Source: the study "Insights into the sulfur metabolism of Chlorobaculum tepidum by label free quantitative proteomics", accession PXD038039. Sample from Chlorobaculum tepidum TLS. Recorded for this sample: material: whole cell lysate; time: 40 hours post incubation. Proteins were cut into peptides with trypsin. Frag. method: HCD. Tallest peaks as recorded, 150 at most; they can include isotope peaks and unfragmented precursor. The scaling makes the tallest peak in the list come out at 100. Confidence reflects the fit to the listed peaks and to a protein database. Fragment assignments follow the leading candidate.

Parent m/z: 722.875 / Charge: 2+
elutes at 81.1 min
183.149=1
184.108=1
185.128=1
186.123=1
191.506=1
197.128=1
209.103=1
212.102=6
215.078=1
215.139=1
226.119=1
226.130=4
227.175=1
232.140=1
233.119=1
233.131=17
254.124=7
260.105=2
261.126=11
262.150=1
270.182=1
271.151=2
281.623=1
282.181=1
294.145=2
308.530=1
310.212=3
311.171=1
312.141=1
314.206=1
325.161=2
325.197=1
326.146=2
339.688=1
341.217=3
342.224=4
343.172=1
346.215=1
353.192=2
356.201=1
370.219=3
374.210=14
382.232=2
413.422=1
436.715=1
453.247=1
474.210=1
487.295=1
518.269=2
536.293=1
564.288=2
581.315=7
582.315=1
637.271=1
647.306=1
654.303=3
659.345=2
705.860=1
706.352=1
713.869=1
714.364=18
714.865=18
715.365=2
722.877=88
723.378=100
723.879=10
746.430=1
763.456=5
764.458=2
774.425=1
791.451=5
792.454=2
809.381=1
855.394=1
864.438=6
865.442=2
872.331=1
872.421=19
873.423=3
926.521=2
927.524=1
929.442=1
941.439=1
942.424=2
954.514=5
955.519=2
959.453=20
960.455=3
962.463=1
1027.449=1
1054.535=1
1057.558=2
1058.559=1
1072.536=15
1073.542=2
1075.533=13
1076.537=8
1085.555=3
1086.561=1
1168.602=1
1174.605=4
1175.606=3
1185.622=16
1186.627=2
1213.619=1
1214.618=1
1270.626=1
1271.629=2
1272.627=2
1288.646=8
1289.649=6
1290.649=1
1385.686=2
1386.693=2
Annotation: 232.140 (y2), 654.303 (y5), 864.438 (y7), 1075.533 (y9), 1174.605 (y10), 1288.646 (y11), 271.151 (b2), 370.219 (b3), 581.315 (b5), 339.688 (b6^2), 791.451 (b7), 954.514 (b8), 1085.555 (b9), 1213.619 (b10), 1270.626 (b11), 343.172 (y3-17), 474.210 (y4-17), 637.271 (y5-17), 1271.629 (y11-17), 254.124 (b2-17), 353.192 (b3-17), 564.288 (b5-17), 774.425 (b7-17), 342.224 (a3), 763.456 (a7), 926.521 (a8), 1057.558 (a9), 713.869 (p-18^2), 714.364 (p-17^2), 722.877 (p^2), 311.171 (internal-NVP), 582.315 (b5 13C), 714.865 (p-17^2 13C), 715.365 (p-17^2 13C2), 723.378 (p^2 13C), 723.879 (p^2 13C2), 764.458 (a7 13C), 792.454 (b7 13C), 865.442 (y7 13C), 927.524 (a8 13C), 955.519 (b8 13C), 1058.559 (a9 13C), 1076.537 (y9 13C), 1086.561 (b9 13C), 1175.606 (y10 13C), 1214.618 (b10 13C), 1272.627 (y11-17 13C), 1289.649 (y11 13C), 1290.649 (y11 13C2)
Peptide: RNVPNPIYMQGR - confident, 99%
Modifications: none; Chemical formula: C62H101N21O17S; Matched intensity: 65%; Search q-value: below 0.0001; Protein match: Bacteriochlorophyll a protein (fmoA, Q46393); Position in protein: 132-143; Species: Chlorobaculum tepidum; Precursor neutral mass: 1443.735 Da; Order taken from the database: P4-N5
Likely interfering peptide: M(+15.99)ILLSPQEQQSR (2+), giving 261.126 (b2), 262.150 (y2), 374.210 (b3), 487.295 (b4), 518.269 (y4), 647.306 (y5), 872.421 (y7), 959.453 (y8), 1072.536 (y9), 1185.622 (y10)